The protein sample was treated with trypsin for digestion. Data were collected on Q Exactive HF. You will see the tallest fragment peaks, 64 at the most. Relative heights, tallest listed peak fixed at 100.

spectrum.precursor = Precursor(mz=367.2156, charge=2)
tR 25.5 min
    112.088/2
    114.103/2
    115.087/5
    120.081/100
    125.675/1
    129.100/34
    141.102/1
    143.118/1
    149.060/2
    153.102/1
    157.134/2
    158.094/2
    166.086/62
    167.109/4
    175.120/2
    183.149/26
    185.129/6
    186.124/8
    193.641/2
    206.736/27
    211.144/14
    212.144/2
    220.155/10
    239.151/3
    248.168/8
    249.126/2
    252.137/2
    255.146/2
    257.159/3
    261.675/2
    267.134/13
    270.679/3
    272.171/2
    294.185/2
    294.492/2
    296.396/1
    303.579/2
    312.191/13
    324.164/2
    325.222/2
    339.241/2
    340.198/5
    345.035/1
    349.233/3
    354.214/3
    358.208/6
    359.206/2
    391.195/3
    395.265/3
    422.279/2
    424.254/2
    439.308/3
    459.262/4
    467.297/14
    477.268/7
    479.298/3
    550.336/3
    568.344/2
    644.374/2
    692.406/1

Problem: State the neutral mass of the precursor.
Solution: Neutral mass = 2 × (m/z − 1.00728) = 732.417 Da.

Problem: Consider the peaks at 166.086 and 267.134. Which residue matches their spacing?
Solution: Gap 101.048: threonine (T), residue mass 101.048.

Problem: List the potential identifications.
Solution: AGKPITF (confidence 0.90)

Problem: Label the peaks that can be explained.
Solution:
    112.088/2 ?
    114.103/2 ?
    115.087/5 ?
    120.081/100 imm F
    125.675/1 ?
    129.100/34 ?
    141.102/1 ?
    143.118/1 ?
    149.060/2 ?
    153.102/1 ?
    157.134/2 ?
    158.094/2 ?
    166.086/62 y1
    167.109/4 ?
    175.120/2 ?
    183.149/26 internal-PI-CO
    185.129/6 ?
    186.124/8 internal-GK
    193.641/2 ?
    206.736/27 ?
    211.144/14 internal-PI
    212.144/2 ?
    220.155/10 ?
    239.151/3 b3-H2O
    248.168/8 ?
    249.126/2 y2-H2O
    252.137/2 ?
    255.146/2 ?
    257.159/3 b3
    261.675/2 ?
    267.134/13 y2
    270.679/3 ?
    272.171/2 ?
    294.185/2 y5-H2O^2
    294.492/2 ?
    296.396/1 ?
    303.579/2 ?
    312.191/13 internal-PIT
    324.164/2 ?
    325.222/2 ?
    339.241/2 internal-KPI
    340.198/5 ?
    345.035/1 ?
    349.233/3 ?
    354.214/3 b4
    358.208/6 precursor-H2O^2
    359.206/2 ?
    391.195/3 ?
    395.265/3 ?
    422.279/2 ?
    424.254/2 ?
    439.308/3 ?
    459.262/4 y4-H2O
    467.297/14 b5
    477.268/7 y4
    479.298/3 ?
    550.336/3 b6-H2O
    568.344/2 b6
    644.374/2 y6-H2O
    692.406/1 ?

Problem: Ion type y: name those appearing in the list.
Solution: y1, y2 and y4.

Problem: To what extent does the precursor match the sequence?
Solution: Referenced to the computed m/z of 367.2158, the error is -0.5 ppm.